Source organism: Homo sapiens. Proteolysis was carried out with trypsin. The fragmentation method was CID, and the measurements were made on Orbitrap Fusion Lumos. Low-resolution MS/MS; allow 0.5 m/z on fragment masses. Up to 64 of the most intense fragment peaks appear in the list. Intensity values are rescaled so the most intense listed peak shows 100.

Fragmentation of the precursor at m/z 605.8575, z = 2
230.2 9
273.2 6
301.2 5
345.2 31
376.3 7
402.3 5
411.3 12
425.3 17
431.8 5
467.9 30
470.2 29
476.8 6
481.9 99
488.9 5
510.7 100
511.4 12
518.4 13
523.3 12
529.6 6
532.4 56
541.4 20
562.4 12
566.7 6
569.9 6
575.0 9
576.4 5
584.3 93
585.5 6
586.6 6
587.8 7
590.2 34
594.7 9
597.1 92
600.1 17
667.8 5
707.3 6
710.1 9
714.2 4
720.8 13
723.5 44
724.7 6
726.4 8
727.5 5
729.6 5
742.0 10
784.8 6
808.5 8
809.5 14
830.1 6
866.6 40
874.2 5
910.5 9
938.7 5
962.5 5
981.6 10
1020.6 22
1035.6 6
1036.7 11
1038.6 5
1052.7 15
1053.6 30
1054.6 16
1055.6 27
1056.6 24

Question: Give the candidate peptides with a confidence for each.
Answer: (+229.16)-ATLVDHGIR [very likely, 95%]

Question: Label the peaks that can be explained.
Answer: 273.2 = a1; 301.2 = b1; 345.2 = y3; 402.3 = b2; 597.1 = precursor-H2O++; 729.6 = b5; 809.5 = y7; 866.6 = b6; 910.5 = y8; 1036.7 = b8

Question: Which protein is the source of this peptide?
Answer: Acetyl-CoA carboxylase 1 (ACACA, Q13085), residues 1317 to 1325.

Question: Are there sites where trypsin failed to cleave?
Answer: No, none.

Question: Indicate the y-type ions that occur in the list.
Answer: y3, y7 and y8.